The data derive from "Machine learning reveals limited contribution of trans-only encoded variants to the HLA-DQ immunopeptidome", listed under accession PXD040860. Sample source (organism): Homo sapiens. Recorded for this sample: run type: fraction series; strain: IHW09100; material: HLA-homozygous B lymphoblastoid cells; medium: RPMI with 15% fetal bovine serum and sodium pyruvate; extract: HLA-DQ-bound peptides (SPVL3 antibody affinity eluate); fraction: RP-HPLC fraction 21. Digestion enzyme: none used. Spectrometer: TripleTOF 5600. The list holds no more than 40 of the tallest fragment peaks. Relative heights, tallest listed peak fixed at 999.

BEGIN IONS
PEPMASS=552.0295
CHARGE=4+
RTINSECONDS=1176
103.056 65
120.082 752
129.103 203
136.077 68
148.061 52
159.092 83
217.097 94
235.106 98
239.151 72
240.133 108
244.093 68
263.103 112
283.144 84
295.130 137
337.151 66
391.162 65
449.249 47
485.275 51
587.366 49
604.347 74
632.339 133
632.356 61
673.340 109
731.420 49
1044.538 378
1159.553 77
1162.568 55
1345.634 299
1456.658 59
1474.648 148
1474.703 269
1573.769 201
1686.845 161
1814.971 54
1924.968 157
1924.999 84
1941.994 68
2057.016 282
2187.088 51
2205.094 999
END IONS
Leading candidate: FDQKIVEWDSRKSKYFE
Probability: 0.99
Alternative assignments: none
PTMs: none | Calculated mass: 2204.0902 Da | Cleavages seen: 10 of 16 | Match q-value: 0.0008 | Order not shown by the fragments: F1-D2, S10-Y15
Fragment annotation: 148.061 = y1, 295.130 = y2, 1044.538 = y8, 1159.553 = y9, 1345.634 = y10, 1474.703 = y11, 1573.769 = y12, 1686.845 = y13, 1814.971 = y14, 263.103 = b2, 391.162 = b3, 632.339 = b5, 731.420 = b6, 1456.658 = y11-H2O, 1924.999 = y15-H2O, 235.106 = a2, 604.347 = a5, 2205.094 = precursor, 244.093 = internal-DQ, 485.275 = internal-DQKI, 120.082 = immonium F, 136.077 = immonium Y, 159.092 = immonium W